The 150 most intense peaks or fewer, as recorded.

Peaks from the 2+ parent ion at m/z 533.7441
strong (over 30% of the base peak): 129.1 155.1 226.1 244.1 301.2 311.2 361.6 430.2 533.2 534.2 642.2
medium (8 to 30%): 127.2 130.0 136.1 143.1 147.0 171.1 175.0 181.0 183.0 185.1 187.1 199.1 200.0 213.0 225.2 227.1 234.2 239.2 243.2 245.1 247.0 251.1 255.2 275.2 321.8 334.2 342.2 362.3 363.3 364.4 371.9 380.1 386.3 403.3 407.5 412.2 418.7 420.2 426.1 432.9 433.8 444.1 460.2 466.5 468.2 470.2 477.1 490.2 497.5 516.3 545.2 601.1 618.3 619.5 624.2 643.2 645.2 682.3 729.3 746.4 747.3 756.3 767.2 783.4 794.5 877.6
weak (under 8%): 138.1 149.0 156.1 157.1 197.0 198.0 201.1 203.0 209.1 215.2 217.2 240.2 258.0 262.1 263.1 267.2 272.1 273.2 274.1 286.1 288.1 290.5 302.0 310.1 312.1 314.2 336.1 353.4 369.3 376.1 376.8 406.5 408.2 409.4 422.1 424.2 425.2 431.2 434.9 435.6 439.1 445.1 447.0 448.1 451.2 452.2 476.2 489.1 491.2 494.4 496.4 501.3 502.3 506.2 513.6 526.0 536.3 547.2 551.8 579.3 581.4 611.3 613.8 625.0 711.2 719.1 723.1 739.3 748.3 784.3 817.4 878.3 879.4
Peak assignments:
147.0	y1 +K
244.1	y2 +P
301.2	y3 +G
430.2	y4 +E
545.2	y5 +D
642.2	y6 +P
321.8	y6++
756.3	y7 +N
183.0	b2 +[-17.0265]-QA
311.2	b3 +Q
425.2	b4 +N
129.1	y1-H2O
226.1	y2-H2O
412.2	y4-H2O
739.3	y7-NH3
155.1	a2
431.2	y4 iso1
643.2	y6 iso1
Proposed sequence: [-17.0265]-QAQNPDEGPK
Probability correct: 0.99
Mods: ammonia loss on the N-terminus
Formula: C44H67N13O18
Monoisotopic mass: 1065.4727 Da
Observed mass: 1065.474 Da

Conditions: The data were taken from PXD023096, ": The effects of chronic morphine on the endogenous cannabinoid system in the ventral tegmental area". Taxonomy: Rattus norvegicus. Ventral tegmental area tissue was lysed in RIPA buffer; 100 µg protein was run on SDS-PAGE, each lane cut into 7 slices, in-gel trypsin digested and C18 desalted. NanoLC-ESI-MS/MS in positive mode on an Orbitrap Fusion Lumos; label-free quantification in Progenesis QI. Spectra were acquired on Orbitrap Fusion Lumos. MS2 resolution: low (0.5 m/z tolerance).